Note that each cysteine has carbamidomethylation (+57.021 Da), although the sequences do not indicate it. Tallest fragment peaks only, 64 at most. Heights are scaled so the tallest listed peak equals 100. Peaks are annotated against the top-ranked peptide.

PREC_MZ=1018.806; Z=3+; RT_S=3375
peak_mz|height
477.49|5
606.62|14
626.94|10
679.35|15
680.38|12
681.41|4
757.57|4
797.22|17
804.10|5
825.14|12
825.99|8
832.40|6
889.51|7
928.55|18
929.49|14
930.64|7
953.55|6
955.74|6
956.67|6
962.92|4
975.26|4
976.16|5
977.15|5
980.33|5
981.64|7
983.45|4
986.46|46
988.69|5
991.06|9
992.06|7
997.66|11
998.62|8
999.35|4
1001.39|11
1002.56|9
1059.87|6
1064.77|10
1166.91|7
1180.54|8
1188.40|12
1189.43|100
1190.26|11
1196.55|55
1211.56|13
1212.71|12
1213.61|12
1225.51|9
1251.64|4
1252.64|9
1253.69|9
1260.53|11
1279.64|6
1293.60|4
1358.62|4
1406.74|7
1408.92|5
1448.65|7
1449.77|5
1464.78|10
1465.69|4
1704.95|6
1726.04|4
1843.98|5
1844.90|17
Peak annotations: 606.62 y13++, 679.35 b8, 825.14 y18++, 928.55 y10 or b11-H2O, 953.55 y20-H2O++, 991.06 y21++, 1188.40 y25++, 1211.56 y13, 1212.71 y13 13C, 1252.64 y27++, 1260.53 b14-H2O, 1406.74 b15, 1843.98 b20
Top hit: GLP[+15.9949]GPP[+15.9949]GAP[+15.9949]GPQGFQGPPGEPGEPGGSGPMGP[+15.9949]R [35%]
Observed mass: 3053.396 Da

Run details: Sample source (organism): Mus musculus. Proteins were cut into peptides with trypsin. The mass spectrometer was LTQ Orbitrap Elite. MS2 resolution: low (0.5 m/z tolerance).